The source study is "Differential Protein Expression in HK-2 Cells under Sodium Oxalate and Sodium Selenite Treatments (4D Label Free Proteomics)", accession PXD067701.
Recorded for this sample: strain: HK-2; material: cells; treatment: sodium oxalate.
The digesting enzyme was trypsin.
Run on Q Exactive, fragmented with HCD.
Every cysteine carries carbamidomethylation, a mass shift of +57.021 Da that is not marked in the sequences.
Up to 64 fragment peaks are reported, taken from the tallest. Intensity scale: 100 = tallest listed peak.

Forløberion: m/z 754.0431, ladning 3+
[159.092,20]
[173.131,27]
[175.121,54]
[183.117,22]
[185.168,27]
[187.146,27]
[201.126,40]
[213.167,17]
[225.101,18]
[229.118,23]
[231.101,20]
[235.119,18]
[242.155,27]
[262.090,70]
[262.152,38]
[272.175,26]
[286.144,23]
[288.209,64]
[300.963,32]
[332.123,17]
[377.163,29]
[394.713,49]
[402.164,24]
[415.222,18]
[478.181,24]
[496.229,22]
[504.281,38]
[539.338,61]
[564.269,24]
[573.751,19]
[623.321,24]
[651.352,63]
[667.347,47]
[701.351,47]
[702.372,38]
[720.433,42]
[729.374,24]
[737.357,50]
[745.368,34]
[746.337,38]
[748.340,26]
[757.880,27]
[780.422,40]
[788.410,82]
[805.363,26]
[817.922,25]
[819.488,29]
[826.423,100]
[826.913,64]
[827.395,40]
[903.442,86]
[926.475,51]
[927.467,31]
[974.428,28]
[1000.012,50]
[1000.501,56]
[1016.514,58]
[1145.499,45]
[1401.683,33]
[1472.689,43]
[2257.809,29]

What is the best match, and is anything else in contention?
TCFSLHLDGNVLDHFSELR
Match probability: 99%

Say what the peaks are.
y14^2 at 826.423 | y7 at 903.442 | y6 at 788.410 | b2 at 262.090 | y2 at 288.209 | y5 at 651.352 | y8 at 1016.514 | y1 at 175.121 | y16^2 at 926.475 | y17^2 at 1000.012 | y6^2 at 394.713 | y12^2 at 701.351 | b10 at 1145.499 | b13 at 1472.689 | int. SL at 201.126 | b6 at 746.337 | y4 at 504.281 | y12 at 1401.683 | b8 at 974.428 | int. SL-28 at 173.131 | y13^2 at 757.880 | b14^2 at 805.363 | b4-18 at 478.181 | int. LD at 229.118

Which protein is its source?
Clustered mitochondria protein homolog (CLUH, O75153), residues 87 to 105.

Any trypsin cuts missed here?
There are none.